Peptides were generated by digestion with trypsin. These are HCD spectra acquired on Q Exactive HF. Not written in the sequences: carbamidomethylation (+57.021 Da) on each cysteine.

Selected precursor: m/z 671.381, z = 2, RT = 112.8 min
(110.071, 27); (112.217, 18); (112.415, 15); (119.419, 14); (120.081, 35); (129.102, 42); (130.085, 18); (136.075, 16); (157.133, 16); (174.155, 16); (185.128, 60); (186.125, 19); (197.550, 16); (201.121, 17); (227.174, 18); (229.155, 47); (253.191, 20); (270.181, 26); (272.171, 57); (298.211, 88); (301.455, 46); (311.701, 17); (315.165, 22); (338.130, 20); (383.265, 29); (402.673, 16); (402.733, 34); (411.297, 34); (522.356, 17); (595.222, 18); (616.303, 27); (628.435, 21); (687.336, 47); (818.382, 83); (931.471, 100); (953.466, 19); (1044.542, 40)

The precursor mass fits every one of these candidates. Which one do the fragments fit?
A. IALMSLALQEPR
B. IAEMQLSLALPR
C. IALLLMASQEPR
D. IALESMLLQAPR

Choose C, IALLLMASQEPR. b and y ions matched to peaks: 4 for A, 2 for B, 9 for C and 4 for D.

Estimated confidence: very high, 99%
Peak labels:
| m/z | ion |
|---|---|
| 931.471 | y8+ |
| 298.211 | b3+ |
| 818.382 | y7+ |
| 185.128 | b2+ |
| 272.171 | y2+ |
| 687.336 | y6+ |
| 1044.542 | y9+ |
| 411.297 | b4+ |
| 616.303 | y5+ |
| 227.174 | internal LL |
| 157.133 | a2+ |